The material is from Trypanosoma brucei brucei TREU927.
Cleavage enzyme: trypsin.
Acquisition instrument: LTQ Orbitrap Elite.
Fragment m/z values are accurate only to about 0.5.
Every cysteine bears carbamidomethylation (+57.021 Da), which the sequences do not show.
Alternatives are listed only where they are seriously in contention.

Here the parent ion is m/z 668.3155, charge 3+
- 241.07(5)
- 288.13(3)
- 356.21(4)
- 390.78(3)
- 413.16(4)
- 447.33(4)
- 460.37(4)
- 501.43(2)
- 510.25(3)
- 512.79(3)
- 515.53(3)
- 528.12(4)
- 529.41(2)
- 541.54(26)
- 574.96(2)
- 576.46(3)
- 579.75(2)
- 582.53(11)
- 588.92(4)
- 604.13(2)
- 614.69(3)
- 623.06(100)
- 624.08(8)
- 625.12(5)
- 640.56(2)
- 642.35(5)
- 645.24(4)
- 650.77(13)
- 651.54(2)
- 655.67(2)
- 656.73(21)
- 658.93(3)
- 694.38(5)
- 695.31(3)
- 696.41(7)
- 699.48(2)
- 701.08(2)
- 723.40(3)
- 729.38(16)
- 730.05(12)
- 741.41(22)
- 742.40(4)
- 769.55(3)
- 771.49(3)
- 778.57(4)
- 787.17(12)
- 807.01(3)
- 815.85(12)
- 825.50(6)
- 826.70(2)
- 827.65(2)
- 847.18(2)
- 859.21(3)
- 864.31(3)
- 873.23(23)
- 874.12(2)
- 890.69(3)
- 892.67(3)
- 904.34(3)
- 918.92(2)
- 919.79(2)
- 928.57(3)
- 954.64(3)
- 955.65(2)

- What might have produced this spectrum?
  #1 EEDGDNVYGMLNHILQR - 99%

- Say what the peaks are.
  529.41 [y4], 512.79 [y8(2+)], 541.54 [y9(2+)], 623.06 [y10(2+)], 787.17 [y13(2+)], 815.85 [y14(2+)], 873.23 [y15(2+)], 582.53 [y15(3+)], 413.16 [b4-18], 741.41 [b7-18], 742.40 [b7-18 isotope]

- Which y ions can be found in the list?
  y4, y8, y9, y10, y13, y14 and y15.

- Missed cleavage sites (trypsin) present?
  No, none.

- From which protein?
  tRNA/rRNA methyltransferase SpoU type domain-containing protein (Tb09.211.3800, Q38DC9), residues 300 to 316.

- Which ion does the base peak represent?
  m/z 623.06 = y10(2+); the last 10 residues (YGMLNHILQR), charge 2+.